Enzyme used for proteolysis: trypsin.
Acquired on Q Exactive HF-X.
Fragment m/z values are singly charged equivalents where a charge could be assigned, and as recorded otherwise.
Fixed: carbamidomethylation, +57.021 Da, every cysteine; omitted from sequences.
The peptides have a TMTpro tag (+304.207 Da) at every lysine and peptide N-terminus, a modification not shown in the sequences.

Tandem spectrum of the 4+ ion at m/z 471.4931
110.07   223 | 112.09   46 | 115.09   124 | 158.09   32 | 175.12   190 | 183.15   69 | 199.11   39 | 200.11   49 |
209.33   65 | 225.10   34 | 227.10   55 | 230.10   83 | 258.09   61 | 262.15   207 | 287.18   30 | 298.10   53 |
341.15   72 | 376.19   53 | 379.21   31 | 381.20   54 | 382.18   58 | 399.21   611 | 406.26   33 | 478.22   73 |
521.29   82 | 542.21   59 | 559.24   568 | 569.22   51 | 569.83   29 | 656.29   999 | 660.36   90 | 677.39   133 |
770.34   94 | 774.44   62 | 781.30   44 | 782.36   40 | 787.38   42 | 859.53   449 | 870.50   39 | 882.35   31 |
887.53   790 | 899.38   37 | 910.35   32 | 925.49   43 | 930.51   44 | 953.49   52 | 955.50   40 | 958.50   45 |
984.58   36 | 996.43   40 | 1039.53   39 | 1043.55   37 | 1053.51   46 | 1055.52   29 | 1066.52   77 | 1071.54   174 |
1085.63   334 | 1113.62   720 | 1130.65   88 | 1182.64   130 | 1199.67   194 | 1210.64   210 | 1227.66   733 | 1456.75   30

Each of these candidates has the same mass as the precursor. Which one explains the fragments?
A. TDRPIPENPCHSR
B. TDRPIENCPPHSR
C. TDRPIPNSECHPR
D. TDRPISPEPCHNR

A
Matches (b and y ions) = 17 for A, 10 for B, 9 for C and 7 for D.

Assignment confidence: 99%
Peaks accounted for:
immonium H: 110.07
immonium R-NH3: 112.09
y1-NH3: 158.09
y1: 175.12
internal-PE-CO: 199.11
y3^2: 200.11
internal-HS: 225.10
internal-PE: 227.10
internal-PC-CO: 230.10
internal-PC: 258.09
y2: 262.15
internal-CH: 298.10
internal-PEN: 341.15
b4-NH3^2: 379.21
y3-H2O: 381.20
y3-NH3: 382.18
y3: 399.21
b1: 406.26
b2: 521.29
y4-NH3: 542.21
y4: 559.24
y5: 656.29
b3-NH3: 660.36
b3: 677.39
y6: 770.34
b4: 774.44
a5: 859.53
b5-NH3: 870.50
y7-NH3: 882.35
b5: 887.53
y7: 899.38
b6: 984.58
y8: 996.43
a7: 1085.63
b7: 1113.62
a8: 1199.67
b8-NH3: 1210.64
b8: 1227.66